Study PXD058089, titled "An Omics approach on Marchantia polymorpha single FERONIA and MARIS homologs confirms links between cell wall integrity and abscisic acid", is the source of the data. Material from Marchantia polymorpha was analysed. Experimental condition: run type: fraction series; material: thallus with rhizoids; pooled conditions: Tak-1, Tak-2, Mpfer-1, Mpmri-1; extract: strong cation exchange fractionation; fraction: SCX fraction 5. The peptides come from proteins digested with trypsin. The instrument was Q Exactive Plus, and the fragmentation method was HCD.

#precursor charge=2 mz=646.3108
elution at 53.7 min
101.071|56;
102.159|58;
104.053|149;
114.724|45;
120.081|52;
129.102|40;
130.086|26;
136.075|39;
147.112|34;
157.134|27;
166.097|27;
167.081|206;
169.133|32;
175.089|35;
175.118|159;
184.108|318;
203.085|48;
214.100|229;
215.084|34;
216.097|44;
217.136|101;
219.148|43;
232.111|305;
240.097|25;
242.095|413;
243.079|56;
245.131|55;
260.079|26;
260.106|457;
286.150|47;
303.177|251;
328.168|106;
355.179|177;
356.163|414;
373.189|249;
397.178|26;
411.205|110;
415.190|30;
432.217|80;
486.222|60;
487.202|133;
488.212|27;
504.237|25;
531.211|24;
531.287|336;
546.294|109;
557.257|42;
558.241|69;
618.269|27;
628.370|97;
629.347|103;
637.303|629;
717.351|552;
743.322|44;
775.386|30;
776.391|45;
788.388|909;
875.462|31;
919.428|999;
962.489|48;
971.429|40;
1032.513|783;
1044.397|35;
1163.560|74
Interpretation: QMIMAADVEQR (confidence 0.99)
PTMs: none
Chemical formula: C52H90N16O18S2
Error: +0.8 ppm
Share of listed intensity explained: 78%
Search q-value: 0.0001
Precursor neutral mass: 1290.607 Da
Order taken from the database: A6-D7
Peak labels:
101.071|56 (a1+);
102.159|58 (?);
104.053|149 (M immonium);
114.724|45 (?);
120.081|52 (?);
129.102|40 (?);
130.086|26 (?);
136.075|39 (?);
147.112|34 (?);
157.134|27 (?);
166.097|27 (?);
167.081|206 (?);
169.133|32 (?);
175.089|35 (MA-CO internal);
175.118|159 (y1+);
184.108|318 (?);
203.085|48 (MA internal);
214.100|229 (?);
215.084|34 (?);
216.097|44 (?);
217.136|101 (MI-CO internal);
219.148|43 (?);
232.111|305 (a2+);
240.097|25 (?);
242.095|413 (b2-H2O+);
243.079|56 (b2-NH3+);
245.131|55 (MI internal);
260.079|26 (?);
260.106|457 (b2+);
286.150|47 (y2-NH3+);
303.177|251 (y2+);
328.168|106 (?);
355.179|177 (b3-H2O+);
356.163|414 (b3-NH3+);
373.189|249 (b3+);
397.178|26 (?);
411.205|110 (?);
415.190|30 (y3-NH3+);
432.217|80 (y3+);
486.222|60 (b4-H2O+);
487.202|133 (b4-NH3+);
488.212|27 (?);
504.237|25 (?);
531.211|24 (?);
531.287|336 (y4+);
546.294|109 (?);
557.257|42 (b5-H2O+);
558.241|69 (b5-NH3+);
618.269|27 (?);
628.370|97 (?);
629.347|103 (?);
637.303|629 (prec-H2O++);
717.351|552 (y6+);
743.322|44 (b7-H2O+);
775.386|30 (?);
776.391|45 (?);
788.388|909 (y7+);
875.462|31 (?);
919.428|999 (y8+);
962.489|48 (?);
971.429|40 (b9-H2O+);
1032.513|783 (y9+);
1044.397|35 (?);
1163.560|74 (y10+)